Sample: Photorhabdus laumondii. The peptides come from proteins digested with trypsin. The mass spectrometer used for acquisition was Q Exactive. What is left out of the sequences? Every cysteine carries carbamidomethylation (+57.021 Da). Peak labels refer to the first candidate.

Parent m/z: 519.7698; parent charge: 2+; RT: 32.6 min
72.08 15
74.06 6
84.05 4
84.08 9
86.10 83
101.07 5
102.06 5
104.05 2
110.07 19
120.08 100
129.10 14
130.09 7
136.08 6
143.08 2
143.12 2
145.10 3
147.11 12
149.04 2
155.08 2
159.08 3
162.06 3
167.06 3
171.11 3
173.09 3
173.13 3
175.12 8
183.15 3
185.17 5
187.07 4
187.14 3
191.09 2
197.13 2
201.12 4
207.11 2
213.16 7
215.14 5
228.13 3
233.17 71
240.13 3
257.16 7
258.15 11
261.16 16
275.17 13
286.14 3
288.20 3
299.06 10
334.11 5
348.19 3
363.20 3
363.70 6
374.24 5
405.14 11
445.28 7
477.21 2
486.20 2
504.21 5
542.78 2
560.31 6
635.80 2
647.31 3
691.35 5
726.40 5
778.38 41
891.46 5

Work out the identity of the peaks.
- y1+, 147.11
- y2+, 275.17
- y3+, 374.24
- y4+, 445.28
- y5+, 560.31
- y6+, 691.35
- y7+, 778.38
- y8+, 891.46
- b2+, 261.16
- b3+, 348.19
- y1-H2O+, 129.10
- y1-NH3+, 130.09
- y2-H2O+, 257.16
- y2-NH3+, 258.15
- a2+, 233.17
- internal AV-CO, 143.12
- internal DA-CO, 159.08
- internal AV, 171.11
- internal LS-CO, 173.13
- internal DA, 187.07
- internal LS, 201.12
- internal VQ, 228.13
- internal DAV, 286.14
- internal SMD, 334.11
- internal SMDA, 405.14
- imm V, 72.08
- imm Q-NH3, 84.05
- imm K-NH3, 84.08
- imm L/I, 86.10
- imm Q, 101.07
- imm M, 104.05
- imm F, 120.08

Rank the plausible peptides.
FLSMDAVQK
Confidence: 0.99

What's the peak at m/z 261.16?
m/z 261.16 is identified as b2+, representing the first 2 residues (FL), charge 1+.

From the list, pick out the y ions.
y1, y2, y3, y4, y5, y6, y7 and y8.